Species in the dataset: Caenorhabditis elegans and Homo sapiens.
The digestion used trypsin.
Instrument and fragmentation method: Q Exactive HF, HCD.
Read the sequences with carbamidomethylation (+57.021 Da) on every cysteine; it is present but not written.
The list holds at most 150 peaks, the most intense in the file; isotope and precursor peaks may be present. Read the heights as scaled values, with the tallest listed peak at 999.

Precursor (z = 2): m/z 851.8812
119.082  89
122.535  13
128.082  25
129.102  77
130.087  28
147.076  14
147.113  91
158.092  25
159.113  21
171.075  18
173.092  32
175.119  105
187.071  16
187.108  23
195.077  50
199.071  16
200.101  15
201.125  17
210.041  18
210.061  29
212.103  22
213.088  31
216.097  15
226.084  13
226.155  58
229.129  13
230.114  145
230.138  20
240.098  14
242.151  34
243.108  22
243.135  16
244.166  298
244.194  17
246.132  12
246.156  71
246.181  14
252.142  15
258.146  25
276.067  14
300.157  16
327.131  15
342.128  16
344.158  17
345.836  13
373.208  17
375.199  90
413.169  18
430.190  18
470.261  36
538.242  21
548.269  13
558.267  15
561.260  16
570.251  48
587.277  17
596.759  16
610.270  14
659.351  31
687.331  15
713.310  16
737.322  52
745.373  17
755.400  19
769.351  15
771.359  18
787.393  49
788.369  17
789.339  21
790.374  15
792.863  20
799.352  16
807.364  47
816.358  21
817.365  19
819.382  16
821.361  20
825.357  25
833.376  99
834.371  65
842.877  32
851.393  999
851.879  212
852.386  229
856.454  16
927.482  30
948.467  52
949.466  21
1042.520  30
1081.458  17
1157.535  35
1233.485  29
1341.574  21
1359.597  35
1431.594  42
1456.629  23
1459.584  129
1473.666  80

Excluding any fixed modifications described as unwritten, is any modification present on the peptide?
No, none to report.

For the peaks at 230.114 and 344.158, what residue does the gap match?
The match is asparagine (N): gap 114.044, residue mass 114.043.

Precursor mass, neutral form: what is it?
The neutral mass is 1701.748 Da, from (m/z − 1.00728) × 2.

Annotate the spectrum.
mz,ion
147.11,y1 +K
244.17,y2 +P
373.21,y3 +E
470.26,y4 +P
755.40,y6 +RE
856.45,y7 +T
927.48,y8 +A
1042.52,y9 +D
1157.54,y10 +D
1359.60,y12 +SD
1473.67,y13 +N
737.32,y13^2
230.11,b2 +TQ
344.16,b3 +N
1233.49,b11
1459.58,b13 +PE
129.10,y1-H2O
130.09,y1-NH3
226.16,y2-H2O
1341.57,y12-H2O
1456.63,y13-NH3
212.10,b2-H2O
213.09,b2-NH3
327.13,b3-NH3
1431.59,a13
842.88,parent-H2O^2
851.88,parent^2
852.39,parent^2 M+1

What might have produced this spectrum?
1) TQNSDDDATREPEPK	0.99

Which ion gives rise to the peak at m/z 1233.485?
Assignment for m/z 1233.485: b11, i.e. the first 11 residues (TQNSDDDATRE), charge 1+.

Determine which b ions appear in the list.
b2, b3, b11 and b13.

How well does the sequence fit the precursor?
Calculated m/z: 851.8794; error: +2.1 ppm.